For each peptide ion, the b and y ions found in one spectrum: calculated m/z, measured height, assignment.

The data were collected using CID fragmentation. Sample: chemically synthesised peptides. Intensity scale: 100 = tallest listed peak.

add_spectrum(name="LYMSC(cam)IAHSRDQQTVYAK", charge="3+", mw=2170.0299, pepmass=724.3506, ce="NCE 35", peaks=[(218.150, 1, "y(2)"), (277.155, 8, "b(2)"), (355.198, 1, "y(6)²⁺"), (381.213, 3, "y(3)"), (408.195, 2, "b(3)"), (419.227, 1, "y(7)²⁺"), (480.282, 1, "y(4)"), (495.227, 2, "b(4)"), (532.239, 2, "b(9)²⁺"), (554.791, 4, "y(9)²⁺"), (581.329, 3, "y(5)"), (598.307, 36, "y(10)²⁺"), (610.289, 6, "b(10)²⁺"), (655.258, 2, "b(5)"), (666.836, 17, "y(11)²⁺"), (667.803, 12, "b(11)²⁺"), (702.355, 33, "y(12)²⁺"), (709.388, 12, "y(6)"), (758.897, 7, "y(13)²⁺"), (768.342, 3, "b(6)"), (795.861, 1, "b(13)²⁺"), (837.446, 6, "y(7)"), (838.912, 12, "y(14)²⁺"), (839.379, 16, "b(7)"), (846.385, 3, "b(14)²⁺"), (882.428, 59, "y(15)²⁺"), (895.919, 2, "b(15)²⁺"), (947.949, 100, "y(16)²⁺"), (952.473, 2, "y(8)"), (976.438, 3, "b(8)"), (977.451, 11, "b(16)²⁺"), (1012.969, 6, "b(17)²⁺"), (1029.480, 16, "y(17)²⁺"), (1063.470, 1, "b(9)"), (1108.575, 1, "y(9)"), (1195.607, 1, "y(10)"), (1219.571, 1, "b(10)"), (1332.666, 1, "y(11)"), (1334.598, 1, "b(11)"), (1462.657, 1, "b(12)"), (1516.787, 1, "y(13)")])

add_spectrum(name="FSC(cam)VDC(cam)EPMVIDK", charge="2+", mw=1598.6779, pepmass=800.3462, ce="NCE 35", peaks=[(235.108, 1, "b(2)"), (262.140, 14, "y(2)"), (351.696, 1, "y(6)²⁺"), (375.224, 48, "y(3)"), (395.138, 12, "b(3)"), (416.218, 1, "y(7)²⁺"), (474.292, 10, "y(4)"), (494.207, 10, "b(4)"), (496.233, 1, "y(8)²⁺"), (605.333, 3, "y(5)"), (609.234, 19, "b(5)"), (683.296, 40, "y(11)²⁺"), (702.385, 60, "y(6)"), (726.812, 10, "y(12)²⁺"), (769.264, 7, "b(6)"), (831.428, 18, "y(7)"), (898.307, 21, "b(7)"), (991.459, 49, "y(8)"), (995.360, 1, "b(8)"), (1106.486, 100, "y(9)"), (1126.400, 9, "b(9)"), (1205.554, 28, "y(10)"), (1225.469, 44, "b(10)"), (1338.553, 26, "b(11)"), (1365.585, 4, "y(11)"), (1452.617, 1, "y(12)"), (1453.580, 7, "b(12)")])

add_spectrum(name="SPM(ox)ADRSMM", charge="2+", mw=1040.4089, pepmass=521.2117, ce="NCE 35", peaks=[(150.058, 8, "y(1)"), (185.092, 10, "b(2)"), (281.099, 9, "y(2)"), (320.133, 1, "y(5)²⁺"), (332.127, 9, "b(3)"), (337.650, 5, "b(6)²⁺"), (368.131, 4, "y(3)"), (381.166, 19, "b(7)²⁺"), (403.165, 14, "b(4)"), (429.169, 63, "y(7)²⁺"), (446.686, 100, "b(8)²⁺"), (477.696, 100, "y(8)²⁺"), (524.232, 1, "y(4)"), (639.259, 32, "y(5)"), (674.293, 17, "b(6)"), (710.296, 66, "y(6)"), (761.325, 23, "b(7)"), (857.331, 37, "y(7)"), (892.365, 56, "b(8)"), (954.384, 1, "y(8)")])

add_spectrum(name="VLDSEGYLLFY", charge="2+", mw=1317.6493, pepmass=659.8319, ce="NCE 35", peaks=[(213.160, 1, "b(2)"), (328.187, 5, "b(3)"), (329.150, 74, "y(2)"), (415.219, 4, "b(4)"), (442.234, 19, "y(3)"), (544.261, 12, "b(5)"), (555.318, 59, "y(4)"), (601.283, 6, "b(6)"), (718.381, 5, "y(5)"), (764.346, 77, "b(7)"), (775.403, 13, "y(6)"), (877.430, 48, "b(8)"), (904.445, 5, "y(7)"), (990.514, 100, "b(9)"), (991.477, 45, "y(8)"), (1106.504, 1, "y(9)"), (1137.583, 80, "b(10)")])